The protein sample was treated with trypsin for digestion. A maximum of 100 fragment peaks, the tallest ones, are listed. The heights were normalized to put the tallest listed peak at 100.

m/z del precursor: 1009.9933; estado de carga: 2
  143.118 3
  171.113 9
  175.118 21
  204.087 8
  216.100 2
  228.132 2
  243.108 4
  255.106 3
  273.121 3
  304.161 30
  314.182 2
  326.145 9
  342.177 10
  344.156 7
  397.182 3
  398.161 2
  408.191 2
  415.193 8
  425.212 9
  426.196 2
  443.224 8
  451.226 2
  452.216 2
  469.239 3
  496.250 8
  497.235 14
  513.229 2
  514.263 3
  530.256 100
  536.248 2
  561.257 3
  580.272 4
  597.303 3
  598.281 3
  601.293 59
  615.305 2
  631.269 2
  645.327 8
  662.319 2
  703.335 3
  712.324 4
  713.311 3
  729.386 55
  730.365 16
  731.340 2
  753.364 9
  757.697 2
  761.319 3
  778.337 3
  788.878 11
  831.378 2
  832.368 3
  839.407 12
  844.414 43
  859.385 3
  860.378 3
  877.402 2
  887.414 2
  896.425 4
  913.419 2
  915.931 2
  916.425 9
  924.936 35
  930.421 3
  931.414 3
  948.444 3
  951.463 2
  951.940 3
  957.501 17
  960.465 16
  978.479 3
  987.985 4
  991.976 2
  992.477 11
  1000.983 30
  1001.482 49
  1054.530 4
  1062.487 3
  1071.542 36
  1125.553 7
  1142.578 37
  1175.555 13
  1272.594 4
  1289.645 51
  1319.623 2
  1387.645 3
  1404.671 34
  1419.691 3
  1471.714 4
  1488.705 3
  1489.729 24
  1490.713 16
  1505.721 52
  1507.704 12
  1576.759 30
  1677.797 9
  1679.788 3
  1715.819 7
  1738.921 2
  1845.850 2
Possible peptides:
  VAGNTATDFANIDKAPEER (99%)
Precursor mass error: +0.8 ppm; Share of listed intensity explained: 86%; Neutral mass: 2017.972 Da; Residues the ladder does not order: P16-E17
Labelled peaks:
ion	m/z
a2	143.118
b2	171.113
y1	175.118
internal-NT	216.100
b3	228.132
internal-AGN	243.108
internal-GNT-H2O	255.106
internal-GNT	273.121
y2	304.161
a4	314.182
b4	342.177
internal-AGNT	344.156
y3-H2O	415.193
b5-H2O	425.212
b5-NH3	426.196
b5	443.224
b6-H2O	496.250
b6-NH3	497.235
y4-NH3	513.229
b6	514.263
y4	530.256
b7-H2O	597.303
b7-NH3	598.281
y5	601.293
b7	615.305
y11^2	645.327
b8-H2O	712.324
b8-NH3	713.311
y6	729.386
y13^2	753.364
y14^2	788.878
y15^2	839.407
y7	844.414
b9-H2O	859.385
b9-NH3	860.378
b9	877.402
y16-H2O^2	887.414
y16^2	896.425
y17-H2O^2	915.931
y17-NH3^2	916.425
y17^2	924.936
b10-H2O	930.421
b10-NH3	931.414
b10	948.444
y18-NH3^2	951.940
y8	957.501
y18^2	960.465
parent-H2O^2	1000.983
parent-NH3^2	1001.482
b11	1062.487
y9	1071.542
y10-NH3	1125.553
y10	1142.578
b13-H2O	1272.594
y11	1289.645
y12-NH3	1387.645
y12	1404.671
b15-H2O	1471.714
y13-NH3	1488.705
b15	1489.729
y13	1505.721
y14	1576.759
y15	1677.797
b17	1715.819